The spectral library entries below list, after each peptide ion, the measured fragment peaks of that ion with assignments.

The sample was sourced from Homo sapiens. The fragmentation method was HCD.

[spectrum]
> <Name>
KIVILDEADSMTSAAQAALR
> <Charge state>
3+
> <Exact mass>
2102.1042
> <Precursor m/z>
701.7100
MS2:
129.103 / 19
171.077 / 4
175.120 / 23 "y1+"
183.150 / 3
185.165 / 10 "internal-IV-CO"
197.165 / 8
200.104 / 4 "internal-AQ"
213.161 / 13 "internal-IV"
245.077 / 4 "internal-DE"
256.004 / 4
271.142 / 3 "internal-AAQ"
284.011 / 13
288.204 / 17 "y2+"
294.953 / 26
297.032 / 9
302.120 / 3
313.027 / 3
315.042 / 79
341.256 / 11 "b3+"
359.242 / 20 "y3+"
407.362 / 3
430.279 / 36 "y4+"
431.139 / 4 "internal-DEAD"
454.341 / 13 "b4+"
471.989 / 20
496.990 / 26
507.974 / 3
520.996 / 7
529.010 / 8
539.008 / 26
541.313 / 4 "y5-NH3+"
542.006 / 11
542.798 / 12 "b10++"
558.337 / 51 "y5+"
565.290 / 12
567.424 / 15 "b5+"
576.279 / 32
629.376 / 100 "y6+"
649.842 / 3 "b12-H2O++"
658.840 / 4 "b12++"
682.451 / 10 "b6+"
684.353 / 10
687.765 / 3
693.350 / 8 "b13-H2O++"
693.860 / 3
695.711 / 4 "p-H2O+++"
769.441 / 3 "y8-H2O+"
787.447 / 91 "y8+"
811.498 / 10 "b7+"
832.899 / 7
833.412 / 4
852.470 / 6
882.545 / 14 "b8+"
888.494 / 79 "y9+"
946.483 / 3
997.562 / 22 "b9+"
1019.529 / 9 "y10+"
1066.579 / 25 "b10-H2O+"
1084.596 / 45 "b10+"
1089.572 / 3
1107.590 / 22
1203.601 / 7
1215.635 / 19 "b11+"
1316.672 / 4 "b12+"
Estimated probability: 0.99

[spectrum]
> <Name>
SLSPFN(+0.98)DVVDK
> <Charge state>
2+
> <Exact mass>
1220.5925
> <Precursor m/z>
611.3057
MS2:
86.097 / 68 "L/I immonium"
87.056 / 3
91.058 / 6
102.055 / 11
120.081 / 27 "F immonium"
129.102 / 20 "y1-H2O+"
130.086 / 11 "y1-NH3+"
133.086 / 4
136.076 / 14
143.118 / 4
147.113 / 22 "y1+"
157.097 / 9 "internal-SP-CO"
167.056 / 11
173.128 / 61 "a2+"
175.119 / 10
185.092 / 9 "internal-SP"
189.087 / 9
201.123 / 43 "b2+"
203.066 / 3
215.139 / 3
217.082 / 10
217.135 / 14 "internal-PF-CO"
233.164 / 10
239.095 / 28
242.150 / 4
243.132 / 5
244.129 / 7 "y2-H2O+"
245.129 / 4 "internal-PF"
262.139 / 8 "y2+"
285.010 / 12
288.082 / 7
288.156 / 10 "b3+"
299.061 / 27
355.070 / 100
357.068 / 21
373.079 / 4
414.245 / 3
415.036 / 7
418.995 / 7
460.277 / 8 "y4+"
467.730 / 35 "y8++"
511.247 / 7 "y9++"
539.359 / 3
564.314 / 7
575.305 / 12 "y5+"
576.656 / 7
615.321 / 3
634.322 / 6
645.318 / 4
673.306 / 3 "y6-NH3+"
677.837 / 7
690.328 / 26 "y6+"
691.323 / 7
763.404 / 8
828.355 / 9
837.399 / 22 "y7+"
844.431 / 7
858.505 / 10
891.475 / 4
892.459 / 12
893.450 / 3
934.449 / 26 "y8+"
1006.520 / 7
1021.481 / 15 "y9+"
Estimated probability: 0.99

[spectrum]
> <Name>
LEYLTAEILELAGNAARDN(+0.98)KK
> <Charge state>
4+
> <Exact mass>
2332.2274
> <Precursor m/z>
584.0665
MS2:
120.081 / 14
129.102 / 74 "y1-H2O+"
130.086 / 21 "y1-NH3+"
136.076 / 55 "Y immonium"
147.113 / 42 "y1+"
175.119 / 35
197.128 / 19
199.181 / 13
201.124 / 16
215.139 / 89 "a2+"
225.123 / 13 "b2-H2O+"
226.118 / 18
243.134 / 100 "b2+"
249.160 / 19
268.166 / 12
275.207 / 76 "y2+"
279.079 / 30
288.203 / 20
302.134 / 18 "internal-TAE"
314.172 / 12 "internal-AEI"
333.687 / 18
390.236 / 23 "y3+"
406.197 / 34 "b3+"
415.218 / 19 "internal-LTAE"
425.261 / 23
436.118 / 16
487.753 / 51 "y9++"
512.293 / 30
514.269 / 13 "y10-H2O++"
519.277 / 19 "b4+"
523.272 / 82 "y10++"
551.243 / 23
551.743 / 49
560.270 / 19
561.841 / 14
578.282 / 14
579.814 / 66 "y11++"
602.319 / 12 "b5-H2O+"
635.329 / 21 "y12-H2O++"
644.335 / 70 "y12++"
657.339 / 12
666.368 / 12
673.356 / 15 "b6-H2O+"
689.313 / 13
691.366 / 25 "b6+"
700.299 / 32
700.876 / 43 "y13++"
707.327 / 19
732.399 / 15 "y6+"
735.382 / 12
769.392 / 13
771.336 / 40
802.396 / 23 "b7-H2O+"
803.439 / 13 "y7+"
820.407 / 46 "b7+"
828.396 / 12
884.422 / 25
899.422 / 20
933.489 / 24 "b8+"
974.502 / 41 "y9+"
1013.467 / 35
1045.538 / 46 "y10+"
1126.548 / 17
1158.622 / 12 "y11+"
Estimated probability: 0.98